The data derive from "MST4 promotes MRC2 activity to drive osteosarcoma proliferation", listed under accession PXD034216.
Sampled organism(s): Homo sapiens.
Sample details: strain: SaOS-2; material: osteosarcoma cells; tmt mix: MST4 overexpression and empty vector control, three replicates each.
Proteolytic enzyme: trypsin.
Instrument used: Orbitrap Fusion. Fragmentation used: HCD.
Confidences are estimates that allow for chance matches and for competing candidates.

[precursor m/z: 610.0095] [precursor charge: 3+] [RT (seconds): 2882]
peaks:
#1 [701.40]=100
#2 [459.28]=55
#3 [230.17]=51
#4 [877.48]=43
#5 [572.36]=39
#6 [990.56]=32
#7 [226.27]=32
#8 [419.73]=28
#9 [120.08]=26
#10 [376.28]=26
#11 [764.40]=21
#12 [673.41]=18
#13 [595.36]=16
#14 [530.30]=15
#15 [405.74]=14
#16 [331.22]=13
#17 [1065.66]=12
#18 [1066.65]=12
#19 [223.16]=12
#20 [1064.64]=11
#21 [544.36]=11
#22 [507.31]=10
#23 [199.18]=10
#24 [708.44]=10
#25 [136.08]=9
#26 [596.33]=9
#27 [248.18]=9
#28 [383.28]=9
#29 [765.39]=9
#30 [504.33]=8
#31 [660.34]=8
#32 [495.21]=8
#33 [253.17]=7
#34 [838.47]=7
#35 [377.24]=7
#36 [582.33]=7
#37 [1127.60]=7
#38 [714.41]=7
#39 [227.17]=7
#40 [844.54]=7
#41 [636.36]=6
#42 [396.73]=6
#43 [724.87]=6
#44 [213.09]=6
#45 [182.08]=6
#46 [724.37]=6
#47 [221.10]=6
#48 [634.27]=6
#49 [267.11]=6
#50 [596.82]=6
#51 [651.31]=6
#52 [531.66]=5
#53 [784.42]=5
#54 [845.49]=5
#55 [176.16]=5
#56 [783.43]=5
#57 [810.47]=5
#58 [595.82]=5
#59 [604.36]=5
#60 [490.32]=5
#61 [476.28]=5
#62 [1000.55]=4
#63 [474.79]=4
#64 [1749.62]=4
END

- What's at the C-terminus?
  Tyrosine (Y)

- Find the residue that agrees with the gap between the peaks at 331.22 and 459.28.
  Taking the difference yields 128.06, in agreement with glutamine (Q), residue mass 128.06.

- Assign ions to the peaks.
  y1 at 182.08; y4 at 495.21; y5 at 651.31; y6 at 764.40; y7 at 877.48; y8 at 990.56; b1 at 331.22; b2 at 459.28; b3 at 572.36; b4 at 701.40; b5 at 838.47; b5 2+ at 419.73; b6 2+ at 476.28; b7 at 1064.64; a3 at 544.36; a4 at 673.41; a5 at 810.47; int IL-CO at 199.18; int PD at 213.09; int IL at 227.17; int EH at 267.11; int LLR at 383.28; Imm-Y at 136.08; whole tag at 230.17

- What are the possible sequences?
  1) [TMT6plex]-TQLEHILLRPDTY - 99%